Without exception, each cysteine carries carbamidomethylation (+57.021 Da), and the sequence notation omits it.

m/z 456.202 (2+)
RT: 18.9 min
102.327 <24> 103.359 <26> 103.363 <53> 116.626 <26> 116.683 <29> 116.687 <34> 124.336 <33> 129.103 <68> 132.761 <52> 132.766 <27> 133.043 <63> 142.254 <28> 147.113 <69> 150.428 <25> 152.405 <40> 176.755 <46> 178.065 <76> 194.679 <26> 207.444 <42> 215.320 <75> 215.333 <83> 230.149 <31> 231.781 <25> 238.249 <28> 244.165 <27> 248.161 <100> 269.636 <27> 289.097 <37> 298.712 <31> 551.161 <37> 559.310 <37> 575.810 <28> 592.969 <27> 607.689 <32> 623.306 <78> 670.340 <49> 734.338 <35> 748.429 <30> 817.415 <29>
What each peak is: y1-H2O+ (129.103); a1+ (133.043); y1+ (147.113); y2-H2O+ (230.149); y2+ (248.161); b2+ (289.097); b4+ (551.161); y5-CH4SO+ (559.310); y5+ (623.306); y6-NH3+ (734.338)
Shortlist:
* CQDM[Oxidation]ITK, 0.95
Molecular formula: C35H62N10O14S2 | Calculated mass: 910.3888 Da | Precursor neutral mass: 910.389 Da | Order not shown by the fragments: C1-Q2, D3-M4

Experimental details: The sample was sourced from Stylophora pistillata. The sample: material: skeleton (cleaned skeletal powder); treatment: BS3 cross-linking; extract: EDTA-soluble skeletal organic matrix. Digestion was done with trypsin. Instrument | Q Exactive HF.